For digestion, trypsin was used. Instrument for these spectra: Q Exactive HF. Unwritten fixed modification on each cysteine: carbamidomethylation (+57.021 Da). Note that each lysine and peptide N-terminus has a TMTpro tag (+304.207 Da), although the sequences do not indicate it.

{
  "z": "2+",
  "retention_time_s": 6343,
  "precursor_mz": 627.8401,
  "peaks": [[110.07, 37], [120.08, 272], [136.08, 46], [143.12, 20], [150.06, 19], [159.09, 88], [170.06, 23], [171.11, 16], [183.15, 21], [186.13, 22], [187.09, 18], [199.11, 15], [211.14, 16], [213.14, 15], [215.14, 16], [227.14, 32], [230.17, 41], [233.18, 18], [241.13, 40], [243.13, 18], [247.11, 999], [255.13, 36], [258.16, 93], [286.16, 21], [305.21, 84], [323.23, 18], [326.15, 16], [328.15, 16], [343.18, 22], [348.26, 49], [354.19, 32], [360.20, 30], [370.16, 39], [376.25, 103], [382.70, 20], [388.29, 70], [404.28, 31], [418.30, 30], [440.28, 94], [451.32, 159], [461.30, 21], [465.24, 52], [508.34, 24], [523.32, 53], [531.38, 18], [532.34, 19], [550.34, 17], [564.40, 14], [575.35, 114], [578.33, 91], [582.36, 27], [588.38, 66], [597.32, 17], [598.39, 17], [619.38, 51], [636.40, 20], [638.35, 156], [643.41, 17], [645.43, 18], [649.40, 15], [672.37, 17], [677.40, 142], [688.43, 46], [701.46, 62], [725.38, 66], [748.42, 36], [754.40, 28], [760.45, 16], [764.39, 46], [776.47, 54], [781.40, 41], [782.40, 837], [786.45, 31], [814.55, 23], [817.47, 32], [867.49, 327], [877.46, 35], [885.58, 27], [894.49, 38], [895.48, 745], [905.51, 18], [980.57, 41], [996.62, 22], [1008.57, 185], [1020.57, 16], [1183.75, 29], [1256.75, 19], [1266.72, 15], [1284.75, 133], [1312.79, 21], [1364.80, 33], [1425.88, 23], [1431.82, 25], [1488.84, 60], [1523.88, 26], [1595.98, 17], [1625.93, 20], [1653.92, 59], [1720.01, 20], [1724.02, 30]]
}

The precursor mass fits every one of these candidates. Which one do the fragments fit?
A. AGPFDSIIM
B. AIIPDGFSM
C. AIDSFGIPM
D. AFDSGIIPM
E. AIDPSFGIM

D, namely AFDSGIIPM. Matches (b and y ions) = 3 for A, 2 for B, 6 for C, 10 for D and 2 for E.

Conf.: almost certain, 99%
Ion assignments:
150.06: y1 +M
247.11: y2 +P
360.20: y3 +I
376.25: b1 +A
523.32: b2 +F
638.35: b3 +D
725.38: b4 +S
782.40: b5 +G
895.48: b6 +I
1008.57: b7 +I
764.39: b5-H2O
348.26: a1
754.40: a5
867.49: a6
980.57: a7
143.12: internal-GI-CO
171.11: internal-GI
183.15: internal-IP-CO
211.14: internal-IP
120.08: imm(F)
305.21: intact tag